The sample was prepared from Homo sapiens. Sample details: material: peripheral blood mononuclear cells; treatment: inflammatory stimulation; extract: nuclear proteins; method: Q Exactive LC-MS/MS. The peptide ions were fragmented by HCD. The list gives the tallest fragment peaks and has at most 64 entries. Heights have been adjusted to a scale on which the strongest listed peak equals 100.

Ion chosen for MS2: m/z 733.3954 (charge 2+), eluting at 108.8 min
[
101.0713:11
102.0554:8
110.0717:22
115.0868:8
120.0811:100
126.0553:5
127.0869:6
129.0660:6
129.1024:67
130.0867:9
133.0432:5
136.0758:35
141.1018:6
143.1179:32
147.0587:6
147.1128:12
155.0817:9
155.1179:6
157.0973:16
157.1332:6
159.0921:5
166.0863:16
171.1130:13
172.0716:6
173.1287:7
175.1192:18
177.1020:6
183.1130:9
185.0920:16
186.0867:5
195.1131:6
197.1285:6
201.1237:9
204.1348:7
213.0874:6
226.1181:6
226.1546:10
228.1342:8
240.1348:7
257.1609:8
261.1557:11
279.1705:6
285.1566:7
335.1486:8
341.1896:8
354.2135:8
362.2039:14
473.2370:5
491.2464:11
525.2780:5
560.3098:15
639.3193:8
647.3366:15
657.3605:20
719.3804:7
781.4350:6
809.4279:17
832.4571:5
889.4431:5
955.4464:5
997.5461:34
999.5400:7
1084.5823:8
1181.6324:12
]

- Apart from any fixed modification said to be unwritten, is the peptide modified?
  No, none.

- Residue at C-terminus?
  F = phenylalanine.

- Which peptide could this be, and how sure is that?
  GLGGPSPSRPPPSLF (secure)

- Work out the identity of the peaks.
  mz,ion
120.0811,immonium F
143.1179,a2+
166.0863,y1+
171.1130,b2+
228.1342,b3+
257.1609,a4+
279.1705,y2+
285.1566,b4+
525.2780,internal PSPSR
560.3098,y5+
657.3605,y6+
781.4350,a9+
809.4279,b9+
997.5461,y9+
1084.5823,y10+
1181.6324,y11+

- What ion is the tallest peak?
  The ion immonium F gives the peak at m/z 120.0811; it corresponds to the immonium ion of phenylalanine.

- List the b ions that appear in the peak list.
  b2, b3, b4 and b9.

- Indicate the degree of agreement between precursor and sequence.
  The m/z should be 733.3935 in theory, so the error is +2.5 ppm.